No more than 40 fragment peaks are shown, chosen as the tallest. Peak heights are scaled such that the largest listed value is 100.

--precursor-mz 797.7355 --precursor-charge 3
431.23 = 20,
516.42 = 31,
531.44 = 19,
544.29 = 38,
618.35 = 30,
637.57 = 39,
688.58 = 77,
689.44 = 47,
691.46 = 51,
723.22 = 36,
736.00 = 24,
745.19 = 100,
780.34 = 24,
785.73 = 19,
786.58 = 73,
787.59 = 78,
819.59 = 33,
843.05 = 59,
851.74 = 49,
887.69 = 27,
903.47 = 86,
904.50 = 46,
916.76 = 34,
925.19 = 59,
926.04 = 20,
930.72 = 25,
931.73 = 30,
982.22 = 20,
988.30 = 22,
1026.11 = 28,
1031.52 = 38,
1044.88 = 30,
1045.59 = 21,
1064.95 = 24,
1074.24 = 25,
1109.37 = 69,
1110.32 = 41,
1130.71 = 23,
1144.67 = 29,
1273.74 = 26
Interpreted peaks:
| m/z | ion |
|---|---|
| 531.44 | y4 |
| 618.35 | y5 +S |
| 903.47 | y8 +VDA |
| 1130.71 | y10 +NI |
| 688.58 | b12^2+ |
| 745.19 | b13^2+ +I |
| 851.74 | b15^2+ +VD |
| 887.69 | b16^2+ +A |
| 988.30 | b18^2+ +SN |
| 1044.88 | b19^2+ +I |
| 1109.37 | b20^2+ +E |
| 1031.52 | b9-H2O |
| 736.00 | b13-H2O^2+ |
| 843.05 | b15-H2O^2+ |
| 904.50 | y8 iso1 |
Peptide candidates:
1. FM(ox)LDDKPDAVINIVDASNIER - 0.90
Molecular formula: C103H167N27O36S; Calculated mass: 2390.1788 Da; Bonds covered: 9 of 20; Specificity: one end was not made by the enzyme

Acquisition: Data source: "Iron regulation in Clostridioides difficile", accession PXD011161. Source organism: Clostridioides difficile 050-P50-2011. Sample conditions: material: cells (cytoplasmic proteome); genotype: wild type; treatment: low iron; dose: 0.2 µM iron; time: exponential growth phase; medium: Clostridium difficile minimal medium (CDMM). Digestion enzyme: trypsin. The instrument in this experiment was LTQ Orbitrap Elite; ions were fragmented by CID. MS2 resolution: low (0.5 m/z tolerance).